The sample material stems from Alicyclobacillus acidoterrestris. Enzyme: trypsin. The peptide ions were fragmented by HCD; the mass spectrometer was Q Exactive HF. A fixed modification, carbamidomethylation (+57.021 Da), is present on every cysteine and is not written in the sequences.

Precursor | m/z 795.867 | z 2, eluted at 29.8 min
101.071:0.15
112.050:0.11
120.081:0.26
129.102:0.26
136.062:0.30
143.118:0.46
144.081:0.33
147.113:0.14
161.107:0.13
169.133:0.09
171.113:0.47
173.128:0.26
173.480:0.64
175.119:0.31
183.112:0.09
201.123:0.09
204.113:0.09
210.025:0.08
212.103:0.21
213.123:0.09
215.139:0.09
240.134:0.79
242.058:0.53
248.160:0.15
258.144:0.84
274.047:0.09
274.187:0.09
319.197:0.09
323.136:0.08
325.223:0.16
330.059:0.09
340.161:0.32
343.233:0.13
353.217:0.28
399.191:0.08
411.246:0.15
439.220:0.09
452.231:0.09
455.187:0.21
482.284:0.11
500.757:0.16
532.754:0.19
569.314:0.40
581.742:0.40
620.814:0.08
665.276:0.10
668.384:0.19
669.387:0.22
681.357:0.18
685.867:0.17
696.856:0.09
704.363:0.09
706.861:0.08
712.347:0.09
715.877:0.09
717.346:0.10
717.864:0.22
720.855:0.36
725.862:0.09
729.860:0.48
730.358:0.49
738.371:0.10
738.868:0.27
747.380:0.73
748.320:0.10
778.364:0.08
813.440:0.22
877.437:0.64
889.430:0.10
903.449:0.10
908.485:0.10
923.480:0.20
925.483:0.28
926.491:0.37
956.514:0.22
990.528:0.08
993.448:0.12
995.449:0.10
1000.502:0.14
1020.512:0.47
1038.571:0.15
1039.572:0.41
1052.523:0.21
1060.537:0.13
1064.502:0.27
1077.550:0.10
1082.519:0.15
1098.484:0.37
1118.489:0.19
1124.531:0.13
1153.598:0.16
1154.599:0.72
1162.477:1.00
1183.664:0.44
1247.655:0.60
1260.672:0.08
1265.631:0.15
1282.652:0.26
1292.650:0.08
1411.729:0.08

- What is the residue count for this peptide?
  Peptide length = 13 residues.

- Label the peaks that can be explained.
  175.119 [y1+], 274.187 [y2+], 411.246 [y3+], 482.284 [y4+], 569.314 [y5+], 668.384 [y6+], 925.483 [y8+], 1038.571 [y9+], 1153.598 [y10+], 212.103 [b2-H3PO4+], 340.161 [b3-H3PO4+], 455.187 [b4-H3PO4+], 1082.519 [b10-H3PO4+], 1162.477 [b10-H2O+], 101.071 [imm(Q)]

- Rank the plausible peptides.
  T[Phospho]QQDLEQVSAHVR - 99%

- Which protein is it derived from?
  3-ketoacyl-ACP reductase (K1I37_13760, T0BLM9), residues 38 to 50.

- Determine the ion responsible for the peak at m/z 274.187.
  m/z: 274.187 | Ion: y2+ | Description: the last 2 residues (VR), charge 1+